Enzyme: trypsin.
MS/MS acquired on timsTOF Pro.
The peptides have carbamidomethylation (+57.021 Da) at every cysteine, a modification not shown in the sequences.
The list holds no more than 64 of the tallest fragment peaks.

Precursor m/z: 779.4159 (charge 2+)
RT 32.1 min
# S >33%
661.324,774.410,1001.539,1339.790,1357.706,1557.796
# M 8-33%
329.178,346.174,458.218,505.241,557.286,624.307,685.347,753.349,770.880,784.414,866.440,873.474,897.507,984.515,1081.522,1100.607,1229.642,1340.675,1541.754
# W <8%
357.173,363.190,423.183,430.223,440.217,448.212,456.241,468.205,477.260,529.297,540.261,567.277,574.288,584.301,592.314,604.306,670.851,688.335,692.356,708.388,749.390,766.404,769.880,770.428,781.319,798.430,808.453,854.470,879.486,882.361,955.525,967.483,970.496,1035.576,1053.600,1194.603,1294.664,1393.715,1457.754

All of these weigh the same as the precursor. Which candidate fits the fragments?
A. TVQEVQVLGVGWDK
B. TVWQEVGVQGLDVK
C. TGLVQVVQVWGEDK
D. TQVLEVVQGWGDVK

Answer: A
Matched b and y ion counts: 17 for A, 1 for B, 1 for C and 5 for D.

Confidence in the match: 99%
Assignments: 448.212 is y3 | 505.241 is y4 | 604.306 is y5 | 661.324 is y6 | 774.410 is y7 | 873.474 is y8 | 1001.539 is y9 | 1100.607 is y10 | 1229.642 is y11 | 1357.706 is y12 | 329.178 is b3 | 458.218 is b4 | 557.286 is b5 | 685.347 is b6 | 784.414 is b7 | 897.507 is b8 | 1053.600 is b10 | 984.515 is y9-NH3 | 1340.675 is y12-NH3 | 670.851 is y12-NH3 2+ | 440.217 is b4-H2O | 540.261 is b5-NH3 | 766.404 is b7-H2O | 879.486 is b8-H2O | 1035.576 is b10-H2O | 1393.715 is b13-H2O | 529.297 is a5 | 357.173 is int VQE | 456.241 is int VQEV